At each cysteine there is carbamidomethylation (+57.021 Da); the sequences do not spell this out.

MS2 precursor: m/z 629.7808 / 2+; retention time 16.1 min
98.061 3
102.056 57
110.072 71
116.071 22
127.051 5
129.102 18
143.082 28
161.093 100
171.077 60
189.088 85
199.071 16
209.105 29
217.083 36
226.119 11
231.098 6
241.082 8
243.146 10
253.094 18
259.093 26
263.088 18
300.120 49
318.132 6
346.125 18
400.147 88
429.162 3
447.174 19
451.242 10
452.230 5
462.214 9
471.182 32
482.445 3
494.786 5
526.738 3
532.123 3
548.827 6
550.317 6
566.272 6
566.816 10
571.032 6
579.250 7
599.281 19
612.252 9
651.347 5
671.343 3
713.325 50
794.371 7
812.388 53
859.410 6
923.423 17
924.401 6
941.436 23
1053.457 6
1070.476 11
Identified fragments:
  102.06 E immonium
  110.07 H immonium
  161.09 a2
  171.08 b2-H2O
  189.09 b2
  199.07 int SE-H2O
  209.11 int AH
  217.08 int SE
  231.10 int EE-CO
  241.08 int EE-H2O
  243.15 int NK
  253.09 int HD
  259.09 int EE
  263.09 y2
  300.12 b3-H2O
  318.13 b3
  346.13 int SEE
  400.15 y3
  429.16 b4-H2O
  447.17 b4
  451.24 int NKAH
  452.23 int KAHD
  462.21 y8-H2O 2+
  471.18 y4
  526.74 y9-H2O 2+
  599.28 y5
  713.33 y6
  794.37 y7-H2O
  812.39 y7
  859.41 b8
  923.42 y8-H2O
  924.40 y8-NH3
  941.44 y8
  1053.46 y9-NH3
  1070.48 y9
Assignment: TSEEVNKAHDE
Certainty: firm
Chemical formula: C50H79N15O23; Theoretical neutral mass: 1257.5473 Da; Precursor mass error: -0.2 ppm; Bond coverage: 8 of 10; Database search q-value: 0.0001; Taxon: Arabidopsis thaliana

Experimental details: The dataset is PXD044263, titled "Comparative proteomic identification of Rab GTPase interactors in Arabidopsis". Organism: Arabidopsis thaliana. Recorded for this sample: strain: Col-0; material: roots; treatment: naphthyl acetic acid; dose: 5 µM; time: 3 days after treatment (17 days growth); medium: 0.3x Murashige and Skoog, 1% sucrose, liquid; extract: anti-GFP co-immunoprecipitation of crosslinked microsomes. Enzyme: trypsin. The instrument was Q Exactive.